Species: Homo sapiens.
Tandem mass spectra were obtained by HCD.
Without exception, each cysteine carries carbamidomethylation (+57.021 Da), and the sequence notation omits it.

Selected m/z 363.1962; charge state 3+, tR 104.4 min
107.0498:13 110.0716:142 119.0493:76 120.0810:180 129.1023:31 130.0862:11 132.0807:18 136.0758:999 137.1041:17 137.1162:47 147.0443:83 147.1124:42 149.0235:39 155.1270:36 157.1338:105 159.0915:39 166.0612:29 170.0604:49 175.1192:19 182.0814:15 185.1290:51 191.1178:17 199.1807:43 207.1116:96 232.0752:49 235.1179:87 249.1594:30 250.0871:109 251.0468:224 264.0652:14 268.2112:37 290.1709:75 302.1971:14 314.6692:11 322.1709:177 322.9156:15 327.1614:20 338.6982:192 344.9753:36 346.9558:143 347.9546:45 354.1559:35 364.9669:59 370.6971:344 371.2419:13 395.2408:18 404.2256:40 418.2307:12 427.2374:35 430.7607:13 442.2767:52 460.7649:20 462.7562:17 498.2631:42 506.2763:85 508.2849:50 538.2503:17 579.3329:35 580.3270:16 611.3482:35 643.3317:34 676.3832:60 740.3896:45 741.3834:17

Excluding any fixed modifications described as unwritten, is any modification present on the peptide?
Yes, this peptide has oxidation on M8.

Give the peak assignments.
immonium Y 136.0758
y6++ 370.6971
y6-CH4SO++ 338.6982
y5++ 322.1709
immonium H 110.0716
int(AL-CO) 157.1338
a2 207.1116
int(PH) 235.1179
y4 506.2763
y5-CH4SO++ 290.1709
y4-CH4SO 442.2767
int(AL) 185.1290
y6 740.3896
y5-CH4SO 579.3329
y7++ 427.2374
y5 643.3317
y1 175.1192
y7-CH4SO++ 395.2408
y8++ 462.7562
y8-CH4SO++ 430.7607
y3-CH4SO 371.2419

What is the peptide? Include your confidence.
YALPHAIM(ox)R - almost certain